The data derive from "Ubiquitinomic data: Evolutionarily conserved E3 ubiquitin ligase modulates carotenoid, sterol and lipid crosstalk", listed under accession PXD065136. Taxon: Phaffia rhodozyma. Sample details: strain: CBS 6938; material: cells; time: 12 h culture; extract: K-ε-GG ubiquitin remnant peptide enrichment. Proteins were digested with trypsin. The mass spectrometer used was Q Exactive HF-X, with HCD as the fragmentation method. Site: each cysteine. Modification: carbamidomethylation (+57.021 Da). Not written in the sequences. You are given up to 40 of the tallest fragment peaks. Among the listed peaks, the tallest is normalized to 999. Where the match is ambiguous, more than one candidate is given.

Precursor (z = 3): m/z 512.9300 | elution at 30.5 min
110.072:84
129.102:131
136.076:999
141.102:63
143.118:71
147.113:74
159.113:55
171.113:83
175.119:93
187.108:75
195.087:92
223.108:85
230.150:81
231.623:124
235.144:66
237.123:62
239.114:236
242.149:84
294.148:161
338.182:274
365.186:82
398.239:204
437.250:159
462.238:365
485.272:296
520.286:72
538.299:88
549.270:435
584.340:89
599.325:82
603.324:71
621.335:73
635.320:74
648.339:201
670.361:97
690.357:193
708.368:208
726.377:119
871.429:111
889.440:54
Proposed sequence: THVVTTSYVSPAM[+15.9949]K
How sure: 99%
Other contenders: -
Mods: oxidation on M13 | Calculated monoisotopic mass: 1535.7654 Da | Error: +1.8 ppm | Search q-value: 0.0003 | Protein: Saccharopine dehydrogenase (A0A0F7SZ29) | Protein's organism: Phaffia rhodozyma
Ion assignments: imm(Y) 136.08, y5 549.27, y4 462.24, y5-CH4SO 485.27, b3 338.18, b2 239.11, b7-H2O 708.37, y4-CH4SO 398.24, y6 648.34, y2 294.15, b4 437.25, y1-H2O 129.10, y4++ 231.62, b7 726.38, b8-H2O 871.43, y6-CH4SO 584.34, b5 538.30, y4-NH3++ 223.11, imm(H) 110.07, y3 365.19, y2-CH4SO 230.15, internal VS 187.11, y1 147.11, b6-H2O 621.34, b5-H2O 520.29, internal VS-CO 159.11, b8 889.44